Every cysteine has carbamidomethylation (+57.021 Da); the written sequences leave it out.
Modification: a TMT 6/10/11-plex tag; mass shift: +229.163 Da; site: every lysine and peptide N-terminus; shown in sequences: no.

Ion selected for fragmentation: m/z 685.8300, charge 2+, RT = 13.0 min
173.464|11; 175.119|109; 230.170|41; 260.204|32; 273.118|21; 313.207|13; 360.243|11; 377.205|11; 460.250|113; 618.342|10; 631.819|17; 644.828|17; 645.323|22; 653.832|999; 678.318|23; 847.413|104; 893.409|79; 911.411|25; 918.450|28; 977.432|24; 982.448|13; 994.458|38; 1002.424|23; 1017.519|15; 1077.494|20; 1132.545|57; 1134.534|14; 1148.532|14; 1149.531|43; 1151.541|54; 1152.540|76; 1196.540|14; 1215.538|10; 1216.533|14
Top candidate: M(+15.99)TGFNDAVDR (confidence 0.99)
Mods: oxidation on M1
Calculated mass: 1369.6499 Da
Precursor mass error: -3.2 ppm
Explained intensity: 80%
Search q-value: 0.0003
Source protein: Replication protein A subunit (CTHT_0051760, G0SDH1)
Residues: 235-244
Neutral mass: 1369.645 Da
Residues the ladder does not order: G3-D6, V8-D9
Peak identities: {"175.119": "y1", "230.170": "intact tag", "273.118": "y2-17", "377.205": "b1", "460.250": "y4", "618.342": "b4-64", "653.832": "parent-64^2", "847.413": "b6-64", "893.409": "y8", "911.411": "b6", "918.450": "b7-64", "977.432": "y9-17", "982.448": "b7", "994.458": "y9", "1017.519": "b8-64", "1132.545": "b9-64", "1196.540": "b9"}

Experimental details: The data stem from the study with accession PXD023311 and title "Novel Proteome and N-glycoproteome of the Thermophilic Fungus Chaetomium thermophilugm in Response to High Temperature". The sample was obtained from Thermochaetoides thermophila. Recorded for this sample: strain: CGMCC 3.17990; material: mycelium; medium: CCM medium; time: 3 days growth; temperature: 30, 50 and 55 °C mixed in one TMT set; fraction: 6. The proteins had been digested by trypsin. Spectra were recorded on Q Exactive Plus using HCD fragmentation.